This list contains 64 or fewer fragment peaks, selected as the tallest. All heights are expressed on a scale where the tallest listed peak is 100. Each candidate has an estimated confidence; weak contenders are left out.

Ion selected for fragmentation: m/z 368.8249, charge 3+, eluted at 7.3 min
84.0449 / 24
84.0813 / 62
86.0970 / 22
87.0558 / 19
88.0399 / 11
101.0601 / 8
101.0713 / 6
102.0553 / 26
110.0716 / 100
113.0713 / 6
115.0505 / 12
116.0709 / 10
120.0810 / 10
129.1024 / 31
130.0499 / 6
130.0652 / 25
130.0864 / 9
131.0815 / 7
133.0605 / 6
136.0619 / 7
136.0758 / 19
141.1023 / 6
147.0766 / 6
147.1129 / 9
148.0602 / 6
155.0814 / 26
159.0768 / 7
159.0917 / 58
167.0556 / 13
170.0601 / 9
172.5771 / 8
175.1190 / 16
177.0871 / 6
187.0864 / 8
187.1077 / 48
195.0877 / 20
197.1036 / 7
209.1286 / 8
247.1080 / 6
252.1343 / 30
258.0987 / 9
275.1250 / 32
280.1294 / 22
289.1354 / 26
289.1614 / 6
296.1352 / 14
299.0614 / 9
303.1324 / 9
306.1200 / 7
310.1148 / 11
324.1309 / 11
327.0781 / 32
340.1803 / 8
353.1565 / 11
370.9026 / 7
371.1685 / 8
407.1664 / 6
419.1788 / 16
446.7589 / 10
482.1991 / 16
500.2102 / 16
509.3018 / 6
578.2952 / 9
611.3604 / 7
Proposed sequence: HHSGWEGHTG
Est. probability: 99%
PTMs: none; Intensity explained: 36%; Bond coverage: 5 of 9; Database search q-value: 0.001; Source protein: Protein pat-12 (pat-12, Q95QA6); Position in protein: 399-408; Protein's organism: Caenorhabditis elegans; Measured neutral mass: 1103.453 Da; Peptide ends: one end was not made by the enzyme
Identified fragments:
84.0449  E-H2O immonium
102.0553  E immonium
110.0716  H immonium
159.0768  y2-H2O
159.0917  W immonium
172.5771  b3-H2O²⁺
177.0871  y2
275.1250  b2
296.1352  y3-H2O
303.1324  b5²⁺
306.1200  int. EGH-H2O
324.1309  int. EGH
353.1565  y4-H2O
371.1685  y4
419.1788  b4
482.1991  y5-H2O
500.2102  y5

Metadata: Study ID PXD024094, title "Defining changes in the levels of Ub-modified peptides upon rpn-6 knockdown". The sample material stems from Caenorhabditis elegans. Digestion of the proteins employed trypsin. Instrument: Q Exactive HF (fragmentation by HCD).